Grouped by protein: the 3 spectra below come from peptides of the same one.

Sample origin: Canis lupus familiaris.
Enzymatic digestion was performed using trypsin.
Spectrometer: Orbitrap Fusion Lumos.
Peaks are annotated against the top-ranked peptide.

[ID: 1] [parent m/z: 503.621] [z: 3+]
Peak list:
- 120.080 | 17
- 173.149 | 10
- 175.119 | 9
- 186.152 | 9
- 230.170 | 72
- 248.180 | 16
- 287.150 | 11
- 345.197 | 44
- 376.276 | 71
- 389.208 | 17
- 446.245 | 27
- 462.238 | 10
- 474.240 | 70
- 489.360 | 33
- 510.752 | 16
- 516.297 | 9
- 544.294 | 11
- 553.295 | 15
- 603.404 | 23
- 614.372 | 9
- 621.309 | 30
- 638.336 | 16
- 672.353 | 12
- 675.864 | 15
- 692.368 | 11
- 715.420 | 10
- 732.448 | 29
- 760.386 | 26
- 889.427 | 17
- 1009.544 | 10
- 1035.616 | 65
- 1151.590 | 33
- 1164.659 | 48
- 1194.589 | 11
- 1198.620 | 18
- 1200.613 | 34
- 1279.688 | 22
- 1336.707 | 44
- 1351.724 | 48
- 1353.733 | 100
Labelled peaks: y1 (376.276) | y2 (489.360) | y3 (603.404) | y4 (732.448) | y6 (1035.616) | y7 (1164.659) | b1 (345.197) | b2 (474.240) | b3 (621.309) | b4^2 (389.208) | b6^2 (510.752) | y4-NH3 (715.420) | b4-NH3 (760.386) | b5-NH3 (889.427) | a2 (446.245) | immonium F (120.080) | tag ion (230.170)
Sequence: [TMT6plex]-DEFRENLK[TMT6plex]
Match confidence: 99%

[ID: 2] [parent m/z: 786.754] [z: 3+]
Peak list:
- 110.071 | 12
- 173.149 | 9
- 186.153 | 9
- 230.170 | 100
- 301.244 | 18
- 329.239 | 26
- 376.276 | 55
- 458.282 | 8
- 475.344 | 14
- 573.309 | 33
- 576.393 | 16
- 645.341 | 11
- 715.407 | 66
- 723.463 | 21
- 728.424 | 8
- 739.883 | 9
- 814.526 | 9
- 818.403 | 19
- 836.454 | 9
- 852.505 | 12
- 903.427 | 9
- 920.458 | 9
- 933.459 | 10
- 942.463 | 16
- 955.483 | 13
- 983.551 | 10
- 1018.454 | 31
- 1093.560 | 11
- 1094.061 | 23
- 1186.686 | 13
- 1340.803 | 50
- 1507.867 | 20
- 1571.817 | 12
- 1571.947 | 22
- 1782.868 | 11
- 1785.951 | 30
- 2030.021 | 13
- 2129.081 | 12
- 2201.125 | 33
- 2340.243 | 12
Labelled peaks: y1 (376.276) | y2 (475.344) | y3 (576.393) | y4 (723.463) | y5 (852.505) | y6 (983.551) | y7 (1340.803) | y8^2 (728.424) | y10^2 (836.454) | y11 (1785.951) | y13 (2030.021) | b1 (329.239) | b2 (458.282) | b3 (573.309) | b6 (903.427) | b7 (1018.454) | b10^2 (818.403) | b11 (1782.868) | b12^2 (942.463) | b12-H2O^2 (933.459) | a1 (301.244) | tag ion (230.170)
Sequence: [TMT6plex]-VEDNSEDK[TMT6plex]MEFTVK[TMT6plex]
Match confidence: 99%

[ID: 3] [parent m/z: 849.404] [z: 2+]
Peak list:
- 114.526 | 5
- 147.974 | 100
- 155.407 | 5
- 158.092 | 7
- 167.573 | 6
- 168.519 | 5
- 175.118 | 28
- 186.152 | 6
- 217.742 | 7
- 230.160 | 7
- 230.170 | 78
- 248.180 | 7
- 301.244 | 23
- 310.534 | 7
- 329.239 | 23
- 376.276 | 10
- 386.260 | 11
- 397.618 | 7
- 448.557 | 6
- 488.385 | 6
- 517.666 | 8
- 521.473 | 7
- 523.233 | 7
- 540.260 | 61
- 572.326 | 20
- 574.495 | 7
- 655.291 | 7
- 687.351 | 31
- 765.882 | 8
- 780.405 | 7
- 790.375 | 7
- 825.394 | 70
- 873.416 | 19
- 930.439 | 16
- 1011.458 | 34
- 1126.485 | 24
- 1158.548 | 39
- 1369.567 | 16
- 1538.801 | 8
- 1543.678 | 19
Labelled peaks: y1 (175.118) | y4 (540.260) | y5 (655.291) | y7 (825.394) | y9 (1011.458) | y10 (1126.485) | y13 (1369.567) | b1 (329.239) | b2 (386.260) | b4 (572.326) | b5 (687.351) | b7 (873.416) | b8 (930.439) | b10 (1158.548) | y1-NH3 (158.092) | y4-NH3 (523.233) | a1 (301.244) | tag ion (230.170)
Sequence: [TMT6plex]-VGADDADGIDMAYR
Match confidence: 99%

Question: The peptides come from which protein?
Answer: Alanine--tRNA ligase (AARS1, A0A8P0TIT8).

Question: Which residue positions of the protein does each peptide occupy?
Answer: VGADDADGIDMAYR (283-296), VEDNSEDKMEFTVK (551-564), DEFRENLK (842-849).

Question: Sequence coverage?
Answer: Coverage 4% (36/997 residues).